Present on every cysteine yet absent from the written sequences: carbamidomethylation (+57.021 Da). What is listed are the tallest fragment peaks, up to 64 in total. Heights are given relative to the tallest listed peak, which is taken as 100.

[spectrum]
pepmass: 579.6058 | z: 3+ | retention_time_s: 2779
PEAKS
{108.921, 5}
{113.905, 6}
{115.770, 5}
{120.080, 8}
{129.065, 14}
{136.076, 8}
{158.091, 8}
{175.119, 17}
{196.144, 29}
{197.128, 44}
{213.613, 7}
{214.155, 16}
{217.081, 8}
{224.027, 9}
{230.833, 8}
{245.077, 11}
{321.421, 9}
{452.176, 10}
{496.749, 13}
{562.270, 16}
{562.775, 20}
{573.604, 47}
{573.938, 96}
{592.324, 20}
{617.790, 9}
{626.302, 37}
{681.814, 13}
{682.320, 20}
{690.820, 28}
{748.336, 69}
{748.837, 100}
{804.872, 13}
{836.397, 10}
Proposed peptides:
  QIDEQMRDEGFNVR (very high)
Molecular formula: C71H113N23O26S
Precursor mass error: +0.5 ppm
Share of listed intensity explained: 79%
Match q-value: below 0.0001
Species: Toxoplasma gondii
Stretches of unproven order: D8-E9, G10-V13
Assignments: Imm-F = 120.080, y1-17 = 158.091, y1 = 175.119, a2 = 214.155, internal DE-28 = 217.081, internal DE = 245.077, y8(2+) = 496.749, y9(2+) = 562.270, y9(2+)+i = 562.775, p-18(3+) = 573.604, p-17(3+) = 573.938, y5 = 592.324, y10-17(2+) = 617.790, y10(2+) = 626.302, y11-18(2+) = 681.814, y11-18(2+)+i = 682.320, y11(2+) = 690.820, y12(2+) = 748.336, y12(2+)+i = 748.837, y13(2+) = 804.872, y7 = 836.397

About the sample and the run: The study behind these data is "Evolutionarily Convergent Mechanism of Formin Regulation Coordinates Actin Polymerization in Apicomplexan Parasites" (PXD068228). Sampled organism(s): Toxoplasma gondii ME49. Conditions of this sample: strain: ME49; extract: in-gel tryptic digest. Cleaved with trypsin. Instrument | Orbitrap Eclipse.